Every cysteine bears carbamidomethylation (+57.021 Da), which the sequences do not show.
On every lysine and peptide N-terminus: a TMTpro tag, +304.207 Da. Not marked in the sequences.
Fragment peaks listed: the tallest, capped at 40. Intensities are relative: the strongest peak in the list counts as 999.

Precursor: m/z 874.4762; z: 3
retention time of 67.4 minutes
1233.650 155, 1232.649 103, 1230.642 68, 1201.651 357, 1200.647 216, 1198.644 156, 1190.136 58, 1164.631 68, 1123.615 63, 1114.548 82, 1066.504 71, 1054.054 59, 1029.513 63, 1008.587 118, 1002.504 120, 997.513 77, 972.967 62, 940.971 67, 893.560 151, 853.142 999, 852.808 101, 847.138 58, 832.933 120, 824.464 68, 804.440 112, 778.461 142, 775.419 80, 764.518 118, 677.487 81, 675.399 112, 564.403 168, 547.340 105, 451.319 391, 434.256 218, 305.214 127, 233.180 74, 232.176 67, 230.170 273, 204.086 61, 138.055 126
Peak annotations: 305.214 [cleaved tag] | 434.256 [b1] | 451.319 [y1] | 547.340 [b2] | 564.403 [y2] | 675.399 [b3] | 677.487 [y3] | 764.518 [y4] | 778.461 [y8++] | 804.440 [b4] | 853.142 [prec-CH4SO+++] | 893.560 [y5] | 972.967 [b11++] | 1002.504 [b6-CH4SO] | 1008.587 [y6] | 1029.513 [b12++] | 1066.504 [b6] | 1123.615 [y7]
Putative peptide: ELQEM[Oxidation]DKDDESLIK (0.99)
Molecular formula: C94[13C]21H192N20[15N]6O39S; Explained intensity: 56%; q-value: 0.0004; Protein: Rho GDP-dissociation inhibitor 2 (ARHGDIB, P52566); Observed mass: 2620.407 Da; Residues the ladder does not order: M5-D6

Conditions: Derived from Homo sapiens. Digestion was done with trypsin. The measurements used Orbitrap Exploris 480 as the mass spectrometer and HCD for fragmentation.